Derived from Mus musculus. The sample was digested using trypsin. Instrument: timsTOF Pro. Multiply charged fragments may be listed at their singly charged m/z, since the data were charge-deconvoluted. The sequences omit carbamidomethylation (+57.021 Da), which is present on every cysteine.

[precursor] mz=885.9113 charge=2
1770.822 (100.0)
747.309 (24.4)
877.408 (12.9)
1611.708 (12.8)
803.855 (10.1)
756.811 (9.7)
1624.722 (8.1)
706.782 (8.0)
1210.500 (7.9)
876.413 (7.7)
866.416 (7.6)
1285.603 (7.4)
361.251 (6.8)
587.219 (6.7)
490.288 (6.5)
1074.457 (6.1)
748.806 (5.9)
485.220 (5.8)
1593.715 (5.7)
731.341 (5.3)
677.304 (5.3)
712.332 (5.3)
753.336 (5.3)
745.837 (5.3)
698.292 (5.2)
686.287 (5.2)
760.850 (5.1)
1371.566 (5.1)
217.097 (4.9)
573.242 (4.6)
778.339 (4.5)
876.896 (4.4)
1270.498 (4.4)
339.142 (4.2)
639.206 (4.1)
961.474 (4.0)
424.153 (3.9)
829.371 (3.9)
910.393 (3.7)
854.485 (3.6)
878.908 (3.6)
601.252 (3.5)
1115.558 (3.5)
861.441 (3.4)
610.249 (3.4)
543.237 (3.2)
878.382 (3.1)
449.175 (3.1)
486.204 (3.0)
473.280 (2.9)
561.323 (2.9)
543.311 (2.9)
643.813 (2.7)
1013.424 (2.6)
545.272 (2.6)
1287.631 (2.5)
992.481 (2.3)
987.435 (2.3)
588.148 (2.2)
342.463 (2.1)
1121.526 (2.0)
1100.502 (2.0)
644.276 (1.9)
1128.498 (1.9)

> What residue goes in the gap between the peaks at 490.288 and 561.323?
The step is 71.035; alanine (A) has residue mass 71.037 and matches it.

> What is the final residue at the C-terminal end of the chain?
K, lysine.

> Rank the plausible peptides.
NFSHGTHEYHAETIK
Certainty: very high

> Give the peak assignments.
y3 361.251; b4 486.204; y4 490.288; b5 543.237; y5-H2O 543.311; y5 561.323; b6 644.276; b13-H2O++ 747.309; b14-H2O++ 803.855; y7 861.441; prec-H2O++ 876.896; prec-NH3++ 877.408; b8 910.393; b10 1210.500; y11 1285.603; b14 1624.722; prec 1770.822

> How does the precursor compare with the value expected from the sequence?
Theoretical m/z = 885.9133, thus error = -2.3 ppm.